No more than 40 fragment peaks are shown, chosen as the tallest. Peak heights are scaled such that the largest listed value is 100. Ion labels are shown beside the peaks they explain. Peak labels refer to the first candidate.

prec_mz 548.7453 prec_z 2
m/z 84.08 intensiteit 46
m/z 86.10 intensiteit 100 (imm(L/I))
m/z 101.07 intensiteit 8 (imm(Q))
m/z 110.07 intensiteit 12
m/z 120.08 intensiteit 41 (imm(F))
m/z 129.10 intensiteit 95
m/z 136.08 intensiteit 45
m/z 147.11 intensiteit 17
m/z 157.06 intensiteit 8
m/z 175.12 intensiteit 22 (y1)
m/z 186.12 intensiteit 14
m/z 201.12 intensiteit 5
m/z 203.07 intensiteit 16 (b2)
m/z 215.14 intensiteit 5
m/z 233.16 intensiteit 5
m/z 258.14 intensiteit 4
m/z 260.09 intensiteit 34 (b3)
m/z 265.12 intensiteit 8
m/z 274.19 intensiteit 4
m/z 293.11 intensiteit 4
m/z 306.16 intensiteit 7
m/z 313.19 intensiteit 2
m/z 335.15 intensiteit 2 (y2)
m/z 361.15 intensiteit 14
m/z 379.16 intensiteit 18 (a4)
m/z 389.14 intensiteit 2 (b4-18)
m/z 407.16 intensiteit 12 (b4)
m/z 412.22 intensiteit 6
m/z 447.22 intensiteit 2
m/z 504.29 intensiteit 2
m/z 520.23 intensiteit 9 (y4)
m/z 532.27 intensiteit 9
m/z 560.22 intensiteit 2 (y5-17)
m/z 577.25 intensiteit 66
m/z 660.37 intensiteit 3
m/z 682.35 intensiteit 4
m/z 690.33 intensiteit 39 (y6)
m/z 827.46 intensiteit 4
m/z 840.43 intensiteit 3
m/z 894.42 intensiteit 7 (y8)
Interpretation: SDGFIGGQC(cam)R [99%]
Modified residues: carbamidomethylation on C9 | Formula: C44H69N15O16S | Theoretical neutral mass: 1095.4767 Da | Error: -0.6 ppm | Intensity explained: 44% | Bond coverage: 6 of 9 | Precursor neutral mass: 1095.476 Da | Residues the ladder does not order: S1-D2, I5-G6, G7-Q8

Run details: The sample was digested using trypsin. Acquisition instrument: Q Exactive HF.